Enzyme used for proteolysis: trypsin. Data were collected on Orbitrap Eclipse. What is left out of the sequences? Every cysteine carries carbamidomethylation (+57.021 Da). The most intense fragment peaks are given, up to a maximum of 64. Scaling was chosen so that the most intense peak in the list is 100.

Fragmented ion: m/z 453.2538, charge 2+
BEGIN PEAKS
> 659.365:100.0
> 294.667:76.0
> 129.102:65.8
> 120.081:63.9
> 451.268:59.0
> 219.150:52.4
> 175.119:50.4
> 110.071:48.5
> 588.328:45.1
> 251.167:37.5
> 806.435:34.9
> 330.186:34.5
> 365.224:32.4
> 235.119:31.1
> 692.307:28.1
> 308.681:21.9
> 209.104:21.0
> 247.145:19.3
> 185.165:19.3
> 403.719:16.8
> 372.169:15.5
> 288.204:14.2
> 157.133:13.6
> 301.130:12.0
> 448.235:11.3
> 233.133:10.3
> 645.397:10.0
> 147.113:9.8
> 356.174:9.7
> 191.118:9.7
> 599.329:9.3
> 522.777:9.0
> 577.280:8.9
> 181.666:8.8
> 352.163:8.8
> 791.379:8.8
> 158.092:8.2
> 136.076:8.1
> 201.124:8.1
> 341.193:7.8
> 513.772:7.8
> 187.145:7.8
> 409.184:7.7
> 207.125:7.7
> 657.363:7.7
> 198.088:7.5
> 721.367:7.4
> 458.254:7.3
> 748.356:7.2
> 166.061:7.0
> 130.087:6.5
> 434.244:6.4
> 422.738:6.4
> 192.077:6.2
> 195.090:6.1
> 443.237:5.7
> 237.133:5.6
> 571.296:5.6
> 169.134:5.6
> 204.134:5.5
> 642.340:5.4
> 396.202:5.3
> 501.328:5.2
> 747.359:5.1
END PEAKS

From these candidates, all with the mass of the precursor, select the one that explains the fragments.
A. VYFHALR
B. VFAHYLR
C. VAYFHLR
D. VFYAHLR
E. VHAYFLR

B. Compare the matched b and y ions: 4 for A, 10 for B, 4 for C, 7 for D and 5 for E.

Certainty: 0.99
Fragment assignments:
| m/z | ion |
|---|---|
| 110.07 | imm(H) |
| 120.08 | imm(F) |
| 136.08 | imm(Y) |
| 158.09 | y1-NH3 |
| 175.12 | y1 |
| 209.10 | AH internal |
| 219.15 | a2 |
| 247.15 | b2 |
| 288.20 | y2 |
| 294.67 | y4^2+ |
| 301.13 | HY internal |
| 330.19 | y5^2+ |
| 356.17 | FAH internal |
| 372.17 | AHY internal |
| 403.72 | y6^2+ |
| 434.24 | y3-NH3 |
| 451.27 | y3 |
| 571.30 | y4-NH3 |
| 588.33 | y4 |
| 642.34 | y5-NH3 |
| 659.37 | y5 |
| 806.44 | y6 |